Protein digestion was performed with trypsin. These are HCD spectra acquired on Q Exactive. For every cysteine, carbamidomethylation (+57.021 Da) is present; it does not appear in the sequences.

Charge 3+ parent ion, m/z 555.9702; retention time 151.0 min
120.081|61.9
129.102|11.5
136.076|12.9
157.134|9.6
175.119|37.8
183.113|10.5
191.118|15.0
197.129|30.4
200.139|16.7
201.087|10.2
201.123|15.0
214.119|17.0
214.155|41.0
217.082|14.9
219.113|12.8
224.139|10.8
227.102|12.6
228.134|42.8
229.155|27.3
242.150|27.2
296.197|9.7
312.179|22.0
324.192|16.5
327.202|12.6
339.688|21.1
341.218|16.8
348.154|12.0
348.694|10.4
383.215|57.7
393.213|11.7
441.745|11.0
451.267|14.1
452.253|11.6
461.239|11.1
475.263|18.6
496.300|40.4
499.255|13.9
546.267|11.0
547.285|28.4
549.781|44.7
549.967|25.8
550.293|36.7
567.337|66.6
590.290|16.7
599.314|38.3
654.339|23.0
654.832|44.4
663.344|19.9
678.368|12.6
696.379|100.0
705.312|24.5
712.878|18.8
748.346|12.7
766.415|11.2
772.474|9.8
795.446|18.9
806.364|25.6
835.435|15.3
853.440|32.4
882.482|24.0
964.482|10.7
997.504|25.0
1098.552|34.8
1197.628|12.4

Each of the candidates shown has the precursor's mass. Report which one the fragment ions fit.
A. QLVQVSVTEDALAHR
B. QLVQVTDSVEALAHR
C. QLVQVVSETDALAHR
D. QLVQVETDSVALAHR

Candidate B. Compare the matched b and y ions: 13 for A, 20 for B, 13 for C and 13 for D.

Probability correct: 99%
What each peak is:
- y1, 175.119
- int. VT-H2O, 183.113
- int. VQ-CO, 200.139
- int. EA, 201.087
- int. VT, 201.123
- a2, 214.155
- int. TD, 217.082
- b2-H2O, 224.139
- int. VQ, 228.134
- b2, 242.150
- y2, 312.179
- b3-NH3, 324.192
- int. VQV, 327.202
- y6-H2O++, 339.688
- b3, 341.218
- y6++, 348.694
- y3, 383.215
- y8++, 441.745
- b4-H2O, 451.267
- b4-NH3, 452.253
- y4, 496.300
- y9++, 499.255
- y10++, 549.781
- prec-H2O+++, 549.967
- prec-NH3+++, 550.293
- y5, 567.337
- y11++, 599.314
- y12-H2O++, 654.339
- y12-NH3++, 654.832
- y12++, 663.344
- y6-H2O, 678.368
- y6, 696.379
- y13++, 712.878
- b7-H2O, 766.415
- y7, 795.446
- b8-H2O, 853.440
- y8, 882.482
- y9, 997.504
- y10, 1098.552
- y11, 1197.628